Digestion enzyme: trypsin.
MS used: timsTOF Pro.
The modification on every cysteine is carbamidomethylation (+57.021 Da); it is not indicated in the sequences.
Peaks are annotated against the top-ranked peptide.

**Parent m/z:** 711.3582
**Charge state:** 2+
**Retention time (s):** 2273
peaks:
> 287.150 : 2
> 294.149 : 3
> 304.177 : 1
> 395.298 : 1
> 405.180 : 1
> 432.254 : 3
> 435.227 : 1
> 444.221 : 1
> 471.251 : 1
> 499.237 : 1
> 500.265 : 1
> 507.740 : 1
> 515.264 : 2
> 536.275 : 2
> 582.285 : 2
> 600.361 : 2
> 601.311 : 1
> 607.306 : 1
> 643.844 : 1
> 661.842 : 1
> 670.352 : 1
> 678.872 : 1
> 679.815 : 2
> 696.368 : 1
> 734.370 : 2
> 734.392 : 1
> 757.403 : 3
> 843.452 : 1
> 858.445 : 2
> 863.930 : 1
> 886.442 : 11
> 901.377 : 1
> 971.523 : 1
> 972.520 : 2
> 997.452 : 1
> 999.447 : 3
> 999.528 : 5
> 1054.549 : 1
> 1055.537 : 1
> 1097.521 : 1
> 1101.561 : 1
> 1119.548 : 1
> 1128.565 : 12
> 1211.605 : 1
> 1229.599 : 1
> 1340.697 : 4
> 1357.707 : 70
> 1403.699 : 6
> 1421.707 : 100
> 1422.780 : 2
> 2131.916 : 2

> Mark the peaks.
{"294.149": "y2", "536.275": "y4", "304.177": "b2", "515.264": "b4", "757.403": "b6", "886.442": "b7", "999.528": "b8", "500.265": "b8^2", "1128.565": "b9", "405.180": "y3-H2O", "1054.549": "y9-CH4SO", "287.150": "b2-NH3", "1211.605": "b10-CH4SO", "858.445": "a7", "1421.707": "precursor"}

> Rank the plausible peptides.
FRPNIEEIEM(ox)K (99%)